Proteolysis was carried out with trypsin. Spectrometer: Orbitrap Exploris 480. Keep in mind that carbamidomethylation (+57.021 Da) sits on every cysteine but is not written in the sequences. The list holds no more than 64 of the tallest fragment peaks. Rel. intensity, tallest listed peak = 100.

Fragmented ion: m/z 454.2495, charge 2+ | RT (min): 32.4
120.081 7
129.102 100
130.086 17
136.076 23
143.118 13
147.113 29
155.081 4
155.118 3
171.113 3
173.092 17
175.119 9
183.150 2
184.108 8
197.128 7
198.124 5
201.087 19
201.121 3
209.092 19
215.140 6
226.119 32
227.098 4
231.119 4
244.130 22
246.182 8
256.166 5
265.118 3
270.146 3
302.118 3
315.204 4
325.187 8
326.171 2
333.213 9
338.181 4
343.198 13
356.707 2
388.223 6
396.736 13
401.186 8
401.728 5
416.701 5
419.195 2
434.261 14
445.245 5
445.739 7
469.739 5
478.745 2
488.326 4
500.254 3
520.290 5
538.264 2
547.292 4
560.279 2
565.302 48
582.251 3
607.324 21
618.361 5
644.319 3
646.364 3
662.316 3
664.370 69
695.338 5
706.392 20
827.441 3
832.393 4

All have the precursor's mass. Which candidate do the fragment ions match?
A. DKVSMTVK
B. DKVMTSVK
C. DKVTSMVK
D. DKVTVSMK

The answer is B.

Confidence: confident, 99%
Ion assignments: 129.102 y1-18 | 130.086 y1-17 | 147.113 y1 | 226.119 b2-18 | 244.130 b2 | 246.182 y2 | 315.204 a3 | 325.187 b3-18 | 326.171 b3-17 | 333.213 y3 | 343.198 b3 | 388.223 y7-17^2 | 396.736 y7^2 | 419.195 internal-VMTS | 434.261 y4 | 445.245 prec-18^2 | 445.739 prec-17^2 | 547.292 y5-18 | 565.302 y5 | 646.364 y6-18 | 662.316 b6 | 664.370 y6